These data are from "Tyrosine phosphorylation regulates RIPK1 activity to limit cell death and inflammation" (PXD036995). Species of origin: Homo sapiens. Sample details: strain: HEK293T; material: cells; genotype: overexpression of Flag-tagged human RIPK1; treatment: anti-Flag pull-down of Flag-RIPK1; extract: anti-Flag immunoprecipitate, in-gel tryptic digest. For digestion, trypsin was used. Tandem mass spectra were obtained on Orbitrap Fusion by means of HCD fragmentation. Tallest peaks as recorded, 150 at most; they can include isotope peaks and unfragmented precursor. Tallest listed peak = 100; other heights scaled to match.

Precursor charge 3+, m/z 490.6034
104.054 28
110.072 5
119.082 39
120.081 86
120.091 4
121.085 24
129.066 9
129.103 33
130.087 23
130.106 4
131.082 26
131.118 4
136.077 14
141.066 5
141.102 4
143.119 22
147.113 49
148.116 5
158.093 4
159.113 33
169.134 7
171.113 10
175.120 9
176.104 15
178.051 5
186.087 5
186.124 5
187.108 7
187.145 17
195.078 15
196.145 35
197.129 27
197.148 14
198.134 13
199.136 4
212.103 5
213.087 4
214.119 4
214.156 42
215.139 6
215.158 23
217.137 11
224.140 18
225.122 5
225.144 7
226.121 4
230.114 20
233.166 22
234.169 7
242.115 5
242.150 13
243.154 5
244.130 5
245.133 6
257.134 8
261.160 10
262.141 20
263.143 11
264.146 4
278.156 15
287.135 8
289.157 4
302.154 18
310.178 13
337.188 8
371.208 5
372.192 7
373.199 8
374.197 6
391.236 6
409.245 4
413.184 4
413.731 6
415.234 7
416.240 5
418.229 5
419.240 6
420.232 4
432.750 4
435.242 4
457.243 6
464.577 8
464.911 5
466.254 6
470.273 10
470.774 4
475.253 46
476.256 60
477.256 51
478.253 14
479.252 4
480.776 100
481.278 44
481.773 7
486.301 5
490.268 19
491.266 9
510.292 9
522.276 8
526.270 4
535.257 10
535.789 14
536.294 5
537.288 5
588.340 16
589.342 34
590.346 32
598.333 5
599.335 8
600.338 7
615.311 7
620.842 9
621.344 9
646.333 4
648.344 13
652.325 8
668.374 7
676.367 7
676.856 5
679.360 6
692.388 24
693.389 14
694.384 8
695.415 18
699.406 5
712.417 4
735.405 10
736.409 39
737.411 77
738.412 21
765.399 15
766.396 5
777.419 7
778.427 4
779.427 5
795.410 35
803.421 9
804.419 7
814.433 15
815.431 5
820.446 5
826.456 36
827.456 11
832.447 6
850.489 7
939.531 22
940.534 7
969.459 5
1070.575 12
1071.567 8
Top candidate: TQGLMIMK[+57.0215]TVYK (prob. 90%)
Modified residues: carbamidomethylation on K8
Elemental formula: C65H112N16O18S2
Error: +6.9 ppm
Explained intensity: 19%
Bond coverage: 10 of 11
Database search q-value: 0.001
Protein match: Receptor-interacting serine/threonine-protein kinase 1 (RIPK1, Q13546)
Position in protein: 38-49
Species: Homo sapiens
Precursor neutral mass: 1468.788 Da
Matched peaks:
104.05,immonium M
129.10,y1-H2O
130.09,y1-NH3
130.11,y1-H2O iso1
136.08,immonium Y
147.11,y1
148.12,y1 iso1
212.10,b2-H2O
213.09,b2-NH3
230.11,b2
287.14,b3
310.18,y2
391.24,y3-H2O
409.25,y3
413.73,y6++
470.27,y7++
470.77,y7++ iso1
510.29,y4
522.28,b9-H2O++
535.79,y8++
536.29,y8++ iso1
620.84,y10++
621.34,y10++ iso1
676.37,y11-NH3++
695.42,y5
826.46,y6
827.46,y6 iso1
939.53,y7
940.53,y7 iso1
1070.58,y8